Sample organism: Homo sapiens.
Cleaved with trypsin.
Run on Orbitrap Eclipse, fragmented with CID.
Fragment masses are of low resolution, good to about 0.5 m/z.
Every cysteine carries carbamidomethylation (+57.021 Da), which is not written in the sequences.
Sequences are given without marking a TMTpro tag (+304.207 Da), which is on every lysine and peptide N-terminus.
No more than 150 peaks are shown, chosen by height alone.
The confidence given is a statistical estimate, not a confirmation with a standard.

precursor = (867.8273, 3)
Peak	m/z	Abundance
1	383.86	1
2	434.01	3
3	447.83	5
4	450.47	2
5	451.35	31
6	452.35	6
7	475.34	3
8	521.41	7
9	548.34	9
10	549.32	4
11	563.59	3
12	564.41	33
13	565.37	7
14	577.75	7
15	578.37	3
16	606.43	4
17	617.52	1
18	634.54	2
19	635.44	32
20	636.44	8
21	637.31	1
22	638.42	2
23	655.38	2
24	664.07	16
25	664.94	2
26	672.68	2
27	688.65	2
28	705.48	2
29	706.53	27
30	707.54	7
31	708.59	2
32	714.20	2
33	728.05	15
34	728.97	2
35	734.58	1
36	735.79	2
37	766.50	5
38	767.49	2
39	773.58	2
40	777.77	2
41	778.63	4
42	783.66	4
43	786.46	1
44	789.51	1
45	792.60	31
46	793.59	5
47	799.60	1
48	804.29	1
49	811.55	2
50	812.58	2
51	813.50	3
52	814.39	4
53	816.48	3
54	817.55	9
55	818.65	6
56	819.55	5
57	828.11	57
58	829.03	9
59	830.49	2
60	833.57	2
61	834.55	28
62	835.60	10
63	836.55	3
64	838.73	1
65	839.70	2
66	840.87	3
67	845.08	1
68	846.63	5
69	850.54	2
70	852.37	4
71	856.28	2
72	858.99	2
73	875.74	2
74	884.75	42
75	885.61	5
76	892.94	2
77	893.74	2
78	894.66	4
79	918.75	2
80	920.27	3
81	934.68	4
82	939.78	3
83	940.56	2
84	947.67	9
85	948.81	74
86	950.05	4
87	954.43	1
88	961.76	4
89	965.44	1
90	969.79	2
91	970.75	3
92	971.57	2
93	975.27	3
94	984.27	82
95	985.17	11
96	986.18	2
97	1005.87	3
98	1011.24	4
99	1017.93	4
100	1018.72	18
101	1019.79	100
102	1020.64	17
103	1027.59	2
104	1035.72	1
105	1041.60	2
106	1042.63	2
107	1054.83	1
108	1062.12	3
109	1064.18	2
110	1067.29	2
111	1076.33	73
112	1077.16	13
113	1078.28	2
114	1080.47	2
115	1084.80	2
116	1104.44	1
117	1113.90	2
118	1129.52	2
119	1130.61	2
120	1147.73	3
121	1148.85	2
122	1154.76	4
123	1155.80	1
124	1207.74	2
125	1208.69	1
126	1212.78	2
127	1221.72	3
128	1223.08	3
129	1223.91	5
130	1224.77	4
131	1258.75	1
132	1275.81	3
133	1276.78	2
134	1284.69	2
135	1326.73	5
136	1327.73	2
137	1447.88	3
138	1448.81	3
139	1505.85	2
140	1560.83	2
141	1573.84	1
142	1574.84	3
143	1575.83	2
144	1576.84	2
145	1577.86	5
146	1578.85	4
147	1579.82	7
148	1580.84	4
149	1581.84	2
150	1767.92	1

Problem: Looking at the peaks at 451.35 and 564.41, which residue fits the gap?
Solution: The gap is 113.06, which matches leucine or isoleucine (L/I), residue mass 113.08.

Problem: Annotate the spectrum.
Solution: 447.83 = b6^2, 451.35 = y1, 452.35 = y1 iso1, 475.34 = b2, 564.41 = y2, 565.37 = y2 iso1, 606.43 = b9^2, 635.44 = y3, 636.44 = y3 iso1, 664.07 = b10^2, 706.53 = y4, 707.54 = y4 iso1, 728.05 = b11^2, 766.50 = b5, 767.49 = b5 iso1, 792.60 = b12^2, 817.55 = y5-17, 818.65 = y5-17 iso1, 828.11 = b13^2, 834.55 = y5, 835.60 = y5 iso1, 884.75 = b14^2, 894.66 = b6, 947.67 = y6, 948.81 = b15^2, 984.27 = b16^2, 1018.72 = y7, 1019.79 = b17^2, 1041.60 = b7, 1042.63 = b7 iso1, 1064.18 = y17^2, 1076.33 = b18^2, 1147.73 = y8, 1148.85 = y8 iso1, 1154.76 = b8, 1155.80 = b8 iso1, 1275.81 = y9, 1276.78 = y9 iso1, 1326.73 = b10, 1327.73 = b10 iso1, 1447.88 = y11, 1448.81 = y11 iso1

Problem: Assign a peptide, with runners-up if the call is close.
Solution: {"AVGPHQFLGDQEAIQAAIK": "99%"}

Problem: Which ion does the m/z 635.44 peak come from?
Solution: The peak at m/z 635.44 belongs to y3, i.e. the last 3 residues (AIK), charge 1+.

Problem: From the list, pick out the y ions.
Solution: y1, y2, y3, y4, y5, y6, y7, y8, y9, y11 and y17.

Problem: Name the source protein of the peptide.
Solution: Bisphosphoglycerate mutase (BPGM, P07738), residues 228 to 246.

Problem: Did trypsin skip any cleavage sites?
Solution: There are none.